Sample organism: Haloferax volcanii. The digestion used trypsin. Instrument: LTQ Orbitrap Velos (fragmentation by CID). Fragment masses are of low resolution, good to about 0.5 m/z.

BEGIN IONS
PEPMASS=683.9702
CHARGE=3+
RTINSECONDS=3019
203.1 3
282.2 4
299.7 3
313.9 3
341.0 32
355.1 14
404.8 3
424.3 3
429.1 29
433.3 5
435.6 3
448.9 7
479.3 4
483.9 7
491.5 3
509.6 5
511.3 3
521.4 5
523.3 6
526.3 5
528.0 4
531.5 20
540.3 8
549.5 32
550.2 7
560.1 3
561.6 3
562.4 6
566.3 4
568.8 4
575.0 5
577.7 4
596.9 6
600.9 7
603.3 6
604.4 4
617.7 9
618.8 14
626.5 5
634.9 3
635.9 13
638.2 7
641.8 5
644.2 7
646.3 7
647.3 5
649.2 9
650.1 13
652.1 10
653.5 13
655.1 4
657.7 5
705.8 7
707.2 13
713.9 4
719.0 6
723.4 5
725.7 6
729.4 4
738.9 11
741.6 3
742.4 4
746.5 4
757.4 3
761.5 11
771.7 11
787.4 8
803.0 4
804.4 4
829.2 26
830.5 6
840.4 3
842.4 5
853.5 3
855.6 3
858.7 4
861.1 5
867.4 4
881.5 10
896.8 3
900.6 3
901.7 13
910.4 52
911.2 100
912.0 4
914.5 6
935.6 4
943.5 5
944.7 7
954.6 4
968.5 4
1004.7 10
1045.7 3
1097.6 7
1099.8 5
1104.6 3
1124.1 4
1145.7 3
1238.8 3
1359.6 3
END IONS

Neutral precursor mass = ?
2048.889 Da, from (m/z − 1.00728) × 3.

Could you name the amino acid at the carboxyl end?
It is arginine (R).

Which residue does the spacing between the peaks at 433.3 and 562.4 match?
The distance between the peaks is 129.1, which fits the residue mass of glutamate (E), 129.0.

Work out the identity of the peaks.
433.3 -> y4, 562.4 -> y5 +E, 1097.6 -> y10, 549.5 -> y10++, 649.2 -> y12++ +SI, 707.2 -> y13++ +D, 771.7 -> y14++ +E, 829.2 -> y15++ +D, 638.2 -> b5, 840.4 -> b7 +DS, 540.3 -> y10-H2O++, 203.1 -> a2, 910.4 -> y16++ or b16++

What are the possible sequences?
TEYDEDSIPSHTLESNGR
Match confidence: almost certain, 99%

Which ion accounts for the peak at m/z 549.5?
m/z: 549.5 | Ion: y10++ | Description: the last 10 residues (PSHTLESNGR), charge 2+

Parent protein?
Uncharacterized protein (JK351_19880, A0A8T5CGU9), residues 2 to 19.

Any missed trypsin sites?
None were missed.